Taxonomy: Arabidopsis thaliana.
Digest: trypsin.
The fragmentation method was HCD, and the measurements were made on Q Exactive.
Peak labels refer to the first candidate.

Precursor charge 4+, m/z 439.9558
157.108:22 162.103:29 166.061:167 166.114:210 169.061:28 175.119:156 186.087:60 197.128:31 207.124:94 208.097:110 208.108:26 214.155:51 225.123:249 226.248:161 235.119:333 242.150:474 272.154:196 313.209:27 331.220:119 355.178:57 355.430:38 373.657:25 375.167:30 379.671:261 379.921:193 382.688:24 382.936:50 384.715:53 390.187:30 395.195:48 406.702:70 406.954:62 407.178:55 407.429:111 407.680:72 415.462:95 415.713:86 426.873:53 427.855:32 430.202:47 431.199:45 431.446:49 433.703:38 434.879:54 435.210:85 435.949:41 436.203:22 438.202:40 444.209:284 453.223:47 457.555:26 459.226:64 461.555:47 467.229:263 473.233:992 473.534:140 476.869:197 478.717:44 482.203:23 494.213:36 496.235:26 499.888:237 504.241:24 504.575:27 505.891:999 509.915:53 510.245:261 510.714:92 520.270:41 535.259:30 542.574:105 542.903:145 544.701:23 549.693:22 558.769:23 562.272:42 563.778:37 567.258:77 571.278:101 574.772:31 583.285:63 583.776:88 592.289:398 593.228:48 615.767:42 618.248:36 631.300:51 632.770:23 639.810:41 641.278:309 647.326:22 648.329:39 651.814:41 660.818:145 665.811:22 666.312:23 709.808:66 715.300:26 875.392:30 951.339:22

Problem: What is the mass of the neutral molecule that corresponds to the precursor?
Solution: A neutral mass of 1755.794 Da follows from (m/z − 1.00728) × 4.

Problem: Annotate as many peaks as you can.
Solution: 157.108 -> y(1)-18; 166.114 -> y(2)^2; 175.119 -> y(1); 214.155 -> a(2); 225.123 -> b(2)-17; 242.150 -> b(2); 272.154 -> y(4)^2; 313.209 -> y(2)-18; 331.220 -> y(2); 379.671 -> y(12)^4; 379.921 -> y(12)^4 M+1; 384.715 -> y(6)-98^2; 415.462 -> precursor-98^4; 415.713 -> precursor-98^4 M+1; 427.855 -> y(10)^3; 433.703 -> y(6)^2; 505.891 -> y(12)^3; 558.769 -> b(10)-98^2; 563.778 -> y(9)-98^2; 592.289 -> y(10)-98^2; 632.770 -> y(10)-17^2; 641.278 -> y(10)^2; 660.818 -> y(11)-98^2; 709.808 -> y(11)^2

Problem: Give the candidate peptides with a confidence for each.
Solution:
- LQPHGGWDRS[Phospho]PDRR, probability 99%